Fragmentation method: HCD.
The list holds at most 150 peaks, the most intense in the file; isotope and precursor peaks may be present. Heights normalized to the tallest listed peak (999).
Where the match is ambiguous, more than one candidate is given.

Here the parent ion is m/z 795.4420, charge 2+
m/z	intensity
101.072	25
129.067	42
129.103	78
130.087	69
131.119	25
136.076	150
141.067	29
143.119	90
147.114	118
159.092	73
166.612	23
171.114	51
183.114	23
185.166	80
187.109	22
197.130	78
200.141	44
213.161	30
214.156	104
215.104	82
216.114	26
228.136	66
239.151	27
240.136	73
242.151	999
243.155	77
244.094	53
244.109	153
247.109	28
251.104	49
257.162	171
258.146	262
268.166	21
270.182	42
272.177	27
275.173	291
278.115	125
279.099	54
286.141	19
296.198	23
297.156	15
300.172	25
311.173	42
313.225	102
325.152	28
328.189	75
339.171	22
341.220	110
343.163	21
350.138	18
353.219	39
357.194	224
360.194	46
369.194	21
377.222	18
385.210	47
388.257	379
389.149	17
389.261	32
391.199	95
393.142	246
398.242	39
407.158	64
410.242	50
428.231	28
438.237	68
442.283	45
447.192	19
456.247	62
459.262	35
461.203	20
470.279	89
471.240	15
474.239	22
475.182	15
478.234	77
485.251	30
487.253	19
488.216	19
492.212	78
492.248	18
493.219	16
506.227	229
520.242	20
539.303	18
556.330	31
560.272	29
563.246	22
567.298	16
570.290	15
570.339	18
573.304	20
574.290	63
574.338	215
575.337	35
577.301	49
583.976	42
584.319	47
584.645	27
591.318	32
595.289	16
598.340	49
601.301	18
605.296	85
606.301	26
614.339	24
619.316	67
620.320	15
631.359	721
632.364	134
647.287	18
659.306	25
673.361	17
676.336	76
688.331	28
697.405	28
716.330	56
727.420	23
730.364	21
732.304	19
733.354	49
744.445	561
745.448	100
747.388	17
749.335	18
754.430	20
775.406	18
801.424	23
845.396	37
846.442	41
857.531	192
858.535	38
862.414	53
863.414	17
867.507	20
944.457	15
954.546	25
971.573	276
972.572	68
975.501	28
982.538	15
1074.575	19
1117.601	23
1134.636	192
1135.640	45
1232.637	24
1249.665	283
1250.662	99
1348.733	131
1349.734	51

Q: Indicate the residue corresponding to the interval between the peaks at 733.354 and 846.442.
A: The gap is 113.088, which matches leucine or isoleucine (L/I), residue mass 113.084.

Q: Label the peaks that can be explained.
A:
| m/z | ion |
|---|---|
| 101.072 | a2 |
| 129.067 | b2 |
| 129.103 | y1-H2O |
| 130.087 | y1-NH3 |
| 136.076 | immonium Y |
| 143.119 | int(GI-CO) |
| 147.114 | y1 |
| 159.092 | immonium W |
| 171.114 | int(GI) |
| 185.166 | int(IV-CO) |
| 187.109 | int(VD-CO) |
| 200.141 | int(NI-CO) |
| 213.161 | int(IV) |
| 214.156 | a3 |
| 215.104 | int(VD) |
| 216.114 | int(GW-CO) |
| 228.136 | int(NI) |
| 242.151 | b3 |
| 243.155 | b3 13C |
| 244.109 | int(GW) |
| 251.104 | int(DY-CO) |
| 257.162 | y2-H2O |
| 258.146 | y2-NH3 |
| 270.182 | int(GIV) |
| 272.177 | int(WL-CO) |
| 275.173 | y2 |
| 278.115 | int(YN) |
| 279.099 | int(DY) |
| 300.172 | int(WL) |
| 313.225 | a4 |
| 328.189 | int(IVD) |
| 341.220 | b4 |
| 357.194 | int(IGW) |
| 385.210 | int(GIVD) |
| 388.257 | y3 |
| 389.261 | y3 13C |
| 391.199 | int(YNI) |
| 393.142 | int(DYN) |
| 398.242 | int(NIIG) |
| 428.231 | int(WLQ) |
| 438.237 | b5-H2O |
| 456.247 | b5 |
| 470.279 | int(IIGW) |
| 485.251 | int(GWLQ) |
| 492.212 | int(VDYN) |
| 493.219 | int(VDYN) 13C |
| 506.227 | int(DYNI) |
| 556.330 | y4-H2O |
| 574.338 | y4 |
| 575.337 | y4 13C |
| 591.318 | a6 |
| 601.301 | b6-H2O |
| 614.339 | y5-NH3 |
| 619.316 | b6 |
| 620.320 | b6 13C |
| 631.359 | y5 |
| 632.364 | y5 13C |
| 716.330 | b7-NH3 |
| 727.420 | y6-NH3 |
| 733.354 | b7 |
| 744.445 | y6 |
| 745.448 | y6 13C |
| 846.442 | b8 |
| 857.531 | y7 |
| 858.535 | y7 13C |
| 954.546 | y8-NH3 |
| 971.573 | y8 |
| 972.572 | y8 13C |
| 1117.601 | y9-NH3 |
| 1134.636 | y9 |
| 1135.640 | y9 13C |
| 1232.637 | y10-NH3 |
| 1249.665 | y10 |
| 1250.662 | y10 13C |
| 1348.733 | y11 |
| 1349.734 | y11 13C |

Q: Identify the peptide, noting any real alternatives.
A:
1. AGIVDYNIIGWLQK (very high, 99%)

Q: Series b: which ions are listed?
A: b2, b3, b4, b5, b6, b7 and b8.

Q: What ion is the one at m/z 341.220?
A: The peak at m/z 341.220 belongs to b4, i.e. the first 4 residues (AGIV), charge 1+.

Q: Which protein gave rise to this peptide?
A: Myosin-7 (MYH7, P12883), residues 583 to 596.

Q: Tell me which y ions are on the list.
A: y1, y2, y3, y4, y5, y6, y7, y8, y9, y10 and y11.